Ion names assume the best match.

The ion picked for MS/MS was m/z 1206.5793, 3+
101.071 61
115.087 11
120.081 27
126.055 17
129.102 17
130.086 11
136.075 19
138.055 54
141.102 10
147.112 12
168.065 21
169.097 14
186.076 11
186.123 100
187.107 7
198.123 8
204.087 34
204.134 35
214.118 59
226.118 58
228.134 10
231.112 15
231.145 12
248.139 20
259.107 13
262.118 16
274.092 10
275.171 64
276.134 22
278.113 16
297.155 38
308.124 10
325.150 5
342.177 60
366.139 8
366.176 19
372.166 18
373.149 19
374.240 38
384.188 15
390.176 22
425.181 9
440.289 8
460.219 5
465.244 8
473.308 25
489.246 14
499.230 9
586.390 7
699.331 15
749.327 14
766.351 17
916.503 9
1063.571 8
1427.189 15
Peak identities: 147.112 y_1 +K, 204.134 y_2 +G, 275.171 y_3 +A, 374.240 y_4 +V, 473.308 y_5 +V, 586.390 y_6 +I, 916.503 y_10, 1063.571 y_11 +F, 214.118 b_2 +NV, 342.177 b_3 +Q, 489.246 b_4 +F, 766.351 b_6 +NY, 129.102 y_1-H2O, 130.086 y_1-NH3, 187.107 y_2-NH3, 325.150 b_3-NH3, 749.327 b_6-NH3, 186.123 a_2, 198.123 internal-PQ-CO, 226.118 internal-PQ, 228.134 internal-VQ, 248.139 internal-QF-CO, 262.118 internal-FN, 276.134 internal-QF, 278.113 internal-NY, 297.155 internal-PQA, 372.166 internal-SFH, 384.188 internal-PQAS, 390.176 internal-QFN, 425.181 internal-FNY, 460.219 internal-YPQA, 101.071 immonium Q, 120.081 immonium F, 136.075 immonium Y
Possible sequences: {"NVQFNYPQASVTDVTQNSFHNYFGGSEIVVAGK": "probable"}
Modified residues: none
Chemical formula: C162H237N43O52
Calculated monoisotopic mass: 3616.7223 Da
Explained intensity: 72%
Cleavages seen: 12 of 32
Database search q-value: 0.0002
Neutral mass: 3616.716 Da
Order not fixed by the main ion series: N1-V2, N5-Y6, P7-Y22, G24-E27

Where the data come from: Organism(s): Rattus norvegicus. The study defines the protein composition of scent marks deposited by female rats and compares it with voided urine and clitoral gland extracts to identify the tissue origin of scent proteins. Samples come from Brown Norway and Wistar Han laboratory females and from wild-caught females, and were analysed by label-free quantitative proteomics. Sample details: method: nanoLC-MS/MS, data-dependent acquisition, label-free. The proteins were cleaved with trypsin.